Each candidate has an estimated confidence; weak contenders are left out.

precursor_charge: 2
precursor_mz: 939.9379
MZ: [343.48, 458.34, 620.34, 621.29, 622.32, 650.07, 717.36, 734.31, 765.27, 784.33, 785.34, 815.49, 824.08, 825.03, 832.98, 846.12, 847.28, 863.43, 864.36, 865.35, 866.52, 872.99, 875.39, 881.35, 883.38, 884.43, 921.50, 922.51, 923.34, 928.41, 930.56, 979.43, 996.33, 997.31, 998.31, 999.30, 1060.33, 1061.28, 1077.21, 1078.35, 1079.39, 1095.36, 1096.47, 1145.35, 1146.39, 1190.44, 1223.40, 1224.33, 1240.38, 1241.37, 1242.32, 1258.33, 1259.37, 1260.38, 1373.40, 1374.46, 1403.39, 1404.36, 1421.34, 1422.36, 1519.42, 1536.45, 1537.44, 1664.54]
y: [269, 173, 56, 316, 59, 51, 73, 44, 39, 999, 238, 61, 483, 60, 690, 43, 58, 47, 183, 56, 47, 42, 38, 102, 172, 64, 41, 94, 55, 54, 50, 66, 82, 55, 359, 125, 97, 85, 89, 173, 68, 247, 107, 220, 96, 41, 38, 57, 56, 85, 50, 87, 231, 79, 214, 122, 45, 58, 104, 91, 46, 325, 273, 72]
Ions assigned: y(4) at 458.34 | b(5) at 620.34 | y(5) at 621.29 | y(5) isotope at 622.32 | b(6)-NH3 at 717.36 | b(6) at 734.31 | y(6) at 784.33 | y(6) isotope at 785.34 | y(13)^2+ at 832.98 | b(7)-H2O at 863.43 | b(7)-NH3 at 864.36 | b(7) at 881.35 | y(7) at 883.38 | y(7) isotope at 884.43 | b(8)-NH3 at 979.43 | b(8) at 996.33 | b(8) isotope at 997.31 | y(8) at 998.31 | y(8) isotope at 999.30 | b(9)-H2O at 1077.21 | b(9)-NH3 at 1078.35 | b(9)-NH3 isotope at 1079.39 | b(9) at 1095.36 | b(9) isotope at 1096.47 | y(9) at 1145.35 | y(9) isotope at 1146.39 | b(10)-H2O at 1240.38 | b(10)-NH3 or y(10)-H2O at 1241.37 | b(10) at 1258.33 | y(10) at 1259.37 | y(10) isotope at 1260.38 | y(11) at 1373.40 | y(11) isotope at 1374.46 | b(11)-H2O at 1403.39 | b(11)-NH3 at 1404.36 | b(11) at 1421.34 | b(11) isotope at 1422.36 | y(12) at 1536.45 | y(12) isotope at 1537.44 | y(13) at 1664.54
Proposed peptides:
1. TIQYNNFDVYYDPAR, probability 99%
PTMs: none | Molecular formula: C86H119N21O27 | Theoretical neutral mass: 1877.8584 Da | Precursor mass error: +1.5 ppm | Backbone bonds with an ion: 10 of 14 | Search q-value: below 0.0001 | Neutral mass: 1877.861 Da | Stretches of unproven order: T1-I2, D12-R15

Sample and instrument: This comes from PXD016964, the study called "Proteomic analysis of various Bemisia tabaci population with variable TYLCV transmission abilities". Species: Bemisia tabaci. The sample: material: whole adult insects; medium: cotton seedlings. The protease used was trypsin. The data come from LTQ Orbitrap Velos. Low-resolution MS/MS; allow 0.5 m/z on fragment masses.